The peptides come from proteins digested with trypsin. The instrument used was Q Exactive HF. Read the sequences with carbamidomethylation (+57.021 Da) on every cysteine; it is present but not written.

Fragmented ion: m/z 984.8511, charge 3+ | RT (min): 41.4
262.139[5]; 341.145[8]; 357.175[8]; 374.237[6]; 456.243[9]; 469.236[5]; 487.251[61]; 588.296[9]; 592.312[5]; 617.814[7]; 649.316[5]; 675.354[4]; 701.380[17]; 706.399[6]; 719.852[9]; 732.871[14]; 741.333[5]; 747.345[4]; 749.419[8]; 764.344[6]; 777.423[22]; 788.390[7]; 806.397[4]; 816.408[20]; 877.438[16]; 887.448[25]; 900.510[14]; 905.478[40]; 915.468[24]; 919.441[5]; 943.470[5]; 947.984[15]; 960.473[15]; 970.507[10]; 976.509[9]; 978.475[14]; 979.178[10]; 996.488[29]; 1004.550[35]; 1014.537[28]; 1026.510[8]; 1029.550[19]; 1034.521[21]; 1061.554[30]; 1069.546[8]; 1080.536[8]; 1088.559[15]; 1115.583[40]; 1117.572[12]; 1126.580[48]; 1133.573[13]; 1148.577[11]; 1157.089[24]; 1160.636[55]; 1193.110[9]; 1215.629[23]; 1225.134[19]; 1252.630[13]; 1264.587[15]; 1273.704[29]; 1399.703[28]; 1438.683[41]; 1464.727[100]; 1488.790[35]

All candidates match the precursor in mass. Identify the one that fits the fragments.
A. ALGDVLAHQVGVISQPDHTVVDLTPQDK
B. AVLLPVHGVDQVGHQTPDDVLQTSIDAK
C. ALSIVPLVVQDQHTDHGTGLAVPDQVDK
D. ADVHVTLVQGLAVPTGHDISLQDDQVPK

A; ALGDVLAHQVGVISQPDHTVVDLTPQDK. How many b and y ions does each candidate match? 23 for A, 1 for B, 2 for C and 0 for D.

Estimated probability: 0.99
Identified fragments: 262.139 is y2, 341.145 is internal-QPD, 357.175 is b4, 456.243 is b5, 469.236 is y4-H2O, 487.251 is y4, 588.296 is y5, 617.814 is y11-H2O++, 701.380 is y6, 732.871 is y13++, 777.423 is b8, 788.390 is y14-NH3++, 816.408 is y7, 905.478 is b9, 915.468 is y8, 979.178 is parent-NH3+++, 1004.550 is b10, 1014.537 is y9, 1061.554 is b11, 1088.559 is y20++, 1115.583 is y10, 1117.572 is b22-H2O++, 1126.580 is b22++, 1148.577 is y21-NH3++, 1157.089 is y21++, 1160.636 is b12, 1225.134 is b24-NH3++, 1252.630 is y11, 1273.704 is b13, 1464.727 is y13, 1488.790 is b15